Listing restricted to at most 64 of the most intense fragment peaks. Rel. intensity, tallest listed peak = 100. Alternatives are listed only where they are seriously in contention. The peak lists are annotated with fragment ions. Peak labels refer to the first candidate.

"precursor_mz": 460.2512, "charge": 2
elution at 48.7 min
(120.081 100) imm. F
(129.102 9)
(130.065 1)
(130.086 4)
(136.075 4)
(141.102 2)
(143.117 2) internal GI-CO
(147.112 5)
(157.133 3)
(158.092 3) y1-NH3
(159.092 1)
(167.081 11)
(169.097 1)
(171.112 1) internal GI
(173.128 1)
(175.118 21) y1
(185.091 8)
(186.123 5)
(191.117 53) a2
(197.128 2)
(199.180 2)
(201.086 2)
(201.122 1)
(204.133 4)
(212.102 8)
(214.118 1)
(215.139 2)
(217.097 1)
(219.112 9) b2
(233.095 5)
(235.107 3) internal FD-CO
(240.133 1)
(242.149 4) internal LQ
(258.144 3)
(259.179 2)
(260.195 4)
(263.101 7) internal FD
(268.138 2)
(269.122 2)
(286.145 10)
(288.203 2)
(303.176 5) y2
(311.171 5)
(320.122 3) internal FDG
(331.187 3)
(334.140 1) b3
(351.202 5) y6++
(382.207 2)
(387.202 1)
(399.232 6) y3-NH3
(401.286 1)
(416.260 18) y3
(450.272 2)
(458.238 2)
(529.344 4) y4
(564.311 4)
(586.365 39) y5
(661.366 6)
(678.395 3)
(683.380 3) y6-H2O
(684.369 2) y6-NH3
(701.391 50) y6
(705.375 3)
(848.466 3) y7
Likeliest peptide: AFDGILQR (99%)
Modifications: none | Precursor error: -4.9 ppm | Share of listed intensity explained: 71% | Cleavages seen: 7 of 7 | Precursor neutral mass: 918.488 Da

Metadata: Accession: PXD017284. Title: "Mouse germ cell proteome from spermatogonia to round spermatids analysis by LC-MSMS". Source organism: Mus musculus. Proteins were digested with trypsin. These are HCD spectra acquired on Q Exactive HF.